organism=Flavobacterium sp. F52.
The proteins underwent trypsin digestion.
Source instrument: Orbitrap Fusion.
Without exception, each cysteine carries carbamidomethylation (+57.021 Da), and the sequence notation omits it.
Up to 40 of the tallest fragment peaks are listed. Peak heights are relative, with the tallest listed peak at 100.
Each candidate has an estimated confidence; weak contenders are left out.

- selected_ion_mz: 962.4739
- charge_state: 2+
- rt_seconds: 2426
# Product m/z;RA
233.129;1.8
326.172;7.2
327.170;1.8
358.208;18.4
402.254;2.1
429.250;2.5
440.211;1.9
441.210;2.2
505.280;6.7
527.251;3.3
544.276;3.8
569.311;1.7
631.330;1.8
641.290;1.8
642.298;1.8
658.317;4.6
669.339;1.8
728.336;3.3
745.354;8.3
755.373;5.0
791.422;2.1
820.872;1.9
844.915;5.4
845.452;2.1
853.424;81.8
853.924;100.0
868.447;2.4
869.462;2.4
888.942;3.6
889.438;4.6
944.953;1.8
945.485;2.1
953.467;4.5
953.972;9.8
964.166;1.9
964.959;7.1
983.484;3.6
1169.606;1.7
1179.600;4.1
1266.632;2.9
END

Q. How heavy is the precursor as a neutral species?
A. Neutral mass = 2 × (m/z − 1.00728) = 1922.933 Da.

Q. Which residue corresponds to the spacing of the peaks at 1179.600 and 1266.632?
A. Observed difference: 87.032. Matching residue: serine (S). Residue mass: 87.032.

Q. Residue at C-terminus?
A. Lysine, i.e. K.

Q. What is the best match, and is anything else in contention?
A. FAPLDNSPVDISYFPNK
Assignment confidence: very high
Could also be: none close

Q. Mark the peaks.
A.
326.17 PLD internal
358.21 y3
429.25 b4
440.21 PLDN internal
505.28 y4
544.28 b5
641.29 b6-17
658.32 b6
728.34 b7-17
745.35 b7
755.37 y6
844.92 y15-17^2
853.42 y15^2
853.92 y15^2+i
868.45 y7
888.94 y16^2
889.44 y16^2+i
953.47 precursor-18^2
953.97 precursor-17^2
983.48 y8
1179.60 y10
1266.63 y11

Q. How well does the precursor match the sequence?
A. We calculate m/z 962.4780, so the error is -4.3 ppm.

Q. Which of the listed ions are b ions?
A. b4, b5, b6 and b7.

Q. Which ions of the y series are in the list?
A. y3, y4, y6, y7, y8, y10, y11, y15 and y16.

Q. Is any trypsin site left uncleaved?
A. The peptide contains none.